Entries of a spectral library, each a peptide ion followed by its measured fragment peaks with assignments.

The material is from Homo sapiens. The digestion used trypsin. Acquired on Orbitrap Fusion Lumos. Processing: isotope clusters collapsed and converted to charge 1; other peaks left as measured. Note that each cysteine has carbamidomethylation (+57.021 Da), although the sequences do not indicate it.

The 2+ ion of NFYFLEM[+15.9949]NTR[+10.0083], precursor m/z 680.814
115.04 : 6%
120.08 : 10% = imm. F
129.10 : 6%
136.08 : 9% = imm. Y
141.10 : 8%
159.09 : 14%
185.16 : 7%
199.18 : 53%
227.18 : 49%
231.12 : 7%
234.12 : 23% = a2+
262.12 : 7% = b2+
300.17 : 6%
340.26 : 6%
341.22 : 5%
425.18 : 15% = b3+
458.17 : 5%
471.26 : 5%
511.31 : 10%
517.29 : 23%
547.25 : 7% = y4+
568.27 : 5%
571.25 : 13%
577.37 : 13%
676.30 : 12% = y5+
721.36 : 17%
724.44 : 10%
725.38 : 10% = y6-CH4SO+
789.38 : 18% = y6+
810.49 : 5%
836.39 : 58%
872.45 : 15% = y7-CH4SO+
936.45 : 32% = y7+
1021.61 : 84%
1022.47 : 100%
1033.57 : 20%
1035.52 : 12% = y8-CH4SO+
1099.51 : 21% = y8+
1131.65 : 18%
1135.55 : 84%
Certainty: secure

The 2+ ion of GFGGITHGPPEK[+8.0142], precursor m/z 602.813
110.07 : 3% = imm. H
120.08 : 3% = imm. F
129.10 : 3%
137.10 : 2%
137.12 : 2% = y1-H2O+
155.13 : 2% = y1+
177.10 : 9% = a2+
185.13 : 3%
189.09 : 2%
205.10 : 3% = b2+
284.16 : 8%
302.17 : 2%
387.20 : 3% = y7++
404.23 : 2%
452.73 : 3%
478.28 : 6% = y4+
496.28 : 2%
500.77 : 11% = y10++
509.27 : 4%
523.24 : 3%
535.30 : 7% = y5+
585.30 : 3%
672.36 : 3% = y6+
692.37 : 2%
727.36 : 3% = b8+
748.36 : 3%
773.40 : 12% = y7+
805.39 : 18%
805.46 : 2%
904.45 : 11%
1000.53 : 12% = y10+
1001.55 : 5%
1001.58 : 13%
1017.54 : 5%
1050.51 : 4% = b11+
1147.60 : 3% = y11+
1186.61 : 7%
1204.63 : 100% = precursor+
1376.62 : 3%
1720.77 : 4%
Certainty: secure

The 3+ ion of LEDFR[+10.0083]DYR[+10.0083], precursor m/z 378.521
120.08 : 30% = imm. F
136.08 : 66% = imm. Y
137.12 : 5%
148.01 : 5%
148.02 : 9%
148.04 : 12%
148.05 : 10%
148.06 : 5%
155.13 : 5%
185.13 : 10% = y1+
215.14 : 12% = a2+
228.13 : 17%
235.11 : 4%
249.16 : 49%
254.20 : 10%
277.15 : 6%
327.20 : 6%
341.22 : 7%
347.19 : 5%
348.19 : 100% = y2+
351.21 : 4%
357.23 : 5%
368.24 : 15%
388.20 : 9%
429.21 : 28% = internal DFR[+10.0083]
463.22 : 6% = y3+
480.32 : 10%
481.32 : 67%
544.24 : 12% = internal DFR[+10.0083]D
593.41 : 4%
594.41 : 30%
601.30 : 5%
611.30 : 5%
655.27 : 8%
673.28 : 44%
776.40 : 96% = y5+
891.42 : 27% = y6+
985.41 : 8%
1002.45 : 12% = y7-H2O+
1020.47 : 57% = y7+
Certainty: secure

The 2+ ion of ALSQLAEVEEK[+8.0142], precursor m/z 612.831
155.13 : 5% = y1+
157.13 : 43% = a2+
158.09 : 4%
185.13 : 22% = b2+
186.09 : 6%
216.10 : 20% = internal SQ
239.10 : 6%
243.11 : 4%
272.16 : 4% = b3+
284.17 : 6% = y2+
299.06 : 7%
329.18 : 6% = internal LSQ
355.07 : 11%
356.07 : 14%
357.07 : 36%
382.21 : 6% = b4-H2O+
395.20 : 5% = y3-H2O+
400.22 : 6% = b4+
413.21 : 7% = y3+
454.28 : 4%
488.74 : 4%
511.76 : 4% = y9-H2O++
512.28 : 9% = y4+
531.77 : 5%
641.32 : 17% = y5+
712.36 : 68% = y6+
753.46 : 5%
825.44 : 72% = y7+
882.50 : 4%
883.50 : 5%
935.49 : 8% = y8-H2O+
936.48 : 12% = y8-NH3+
953.50 : 18% = y8+
1022.52 : 5% = y9-H2O+
1038.59 : 7%
1040.53 : 100% = y9+
1054.63 : 6%
1189.62 : 8%
1206.65 : 10%
1224.74 : 63%
Certainty: secure

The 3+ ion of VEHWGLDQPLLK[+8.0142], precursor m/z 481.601
110.07 : 7% = imm. H
133.06 : 6%
137.10 : 7%
137.12 : 6% = y1-H2O+
155.13 : 14% = y1+
159.09 : 7% = imm. W
183.15 : 7% = internal PL-CO
211.14 : 15% = internal PL
239.68 : 13% = y4++
244.09 : 8% = internal DQ
267.11 : 12% = internal EH
268.21 : 22% = y2+
324.23 : 9% = internal PLL
366.18 : 19% = b3+
381.30 : 12% = y3+
385.85 : 11%
453.19 : 7% = internal EHW
478.35 : 100% = y4+
510.21 : 6% = internal EHWG
552.26 : 7% = b4+
588.39 : 8%
589.38 : 34% = y5-NH3+
606.41 : 9% = y5+
609.28 : 61% = b5+
623.29 : 9%
694.37 : 37% = a6+
704.41 : 12% = y6-NH3+
721.43 : 37% = y6+
722.36 : 25% = b6+
738.32 : 12%
743.46 : 7%
837.39 : 64% = b7+
854.41 : 19%
864.47 : 13%
891.54 : 12% = y8+
961.52 : 43%
965.45 : 19% = b8+
1077.62 : 13% = y9+
1325.71 : 15% = y11-H2O+
1343.72 : 9% = y11+
Certainty: secure